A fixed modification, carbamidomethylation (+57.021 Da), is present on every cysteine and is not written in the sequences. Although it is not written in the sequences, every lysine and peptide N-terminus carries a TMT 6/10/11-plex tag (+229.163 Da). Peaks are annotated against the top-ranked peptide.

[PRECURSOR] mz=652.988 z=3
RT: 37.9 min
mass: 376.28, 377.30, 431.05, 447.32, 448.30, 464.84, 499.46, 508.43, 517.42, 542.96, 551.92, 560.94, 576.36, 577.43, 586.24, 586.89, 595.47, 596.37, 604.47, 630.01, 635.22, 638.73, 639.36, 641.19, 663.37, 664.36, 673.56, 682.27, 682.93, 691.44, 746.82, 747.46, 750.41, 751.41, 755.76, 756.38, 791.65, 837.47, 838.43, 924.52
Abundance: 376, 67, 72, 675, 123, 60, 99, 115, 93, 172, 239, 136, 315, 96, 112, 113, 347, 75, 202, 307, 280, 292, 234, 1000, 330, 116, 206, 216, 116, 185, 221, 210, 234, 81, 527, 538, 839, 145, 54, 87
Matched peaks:
y1 376.28
y2 447.32
y3 576.36
y4 663.37
y5 750.41
y6 837.47
y7 924.52
b9++ 517.42
b10++ 560.94
b11++ 604.47
b13++ 691.44
b14++ 755.76
b15++ 791.65
b8-H2O++ 464.84
b9-H2O++ 508.43
b10-H2O++ 551.92
b11-H2O++ 595.47
b13-H2O++ 682.27
b14-H2O++ 746.82
y1 isotope 377.30
y2 isotope 448.30
y3 isotope 577.43
y4 isotope 664.36
y5 isotope 751.41
y6 isotope 838.43
Match: SHGSSSSSSSSSSEAK, very likely, 90%
Monoisotopic mass: 1955.9438 Da
Share of listed intensity explained: 61%
Bond coverage: 7 of 15
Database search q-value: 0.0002
Taxon: Rattus norvegicus
Precursor neutral mass: 1955.942 Da

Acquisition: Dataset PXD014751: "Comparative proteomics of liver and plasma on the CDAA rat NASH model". Sample from Rattus norvegicus. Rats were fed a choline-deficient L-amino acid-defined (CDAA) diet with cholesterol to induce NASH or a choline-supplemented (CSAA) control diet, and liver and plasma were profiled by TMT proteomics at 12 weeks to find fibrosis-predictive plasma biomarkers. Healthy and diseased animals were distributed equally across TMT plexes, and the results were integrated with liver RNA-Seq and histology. Experimental condition: strain: Han Wistar (RjHan:WI); time: 12 weeks on diet; diet: CDAA and CSAA animals mixed in one TMT plex. Cleavage enzyme: trypsin. MS2 spectra: CID, acquired on Orbitrap Fusion Lumos. Fragments were measured at unit resolution, so match them within 0.5 m/z.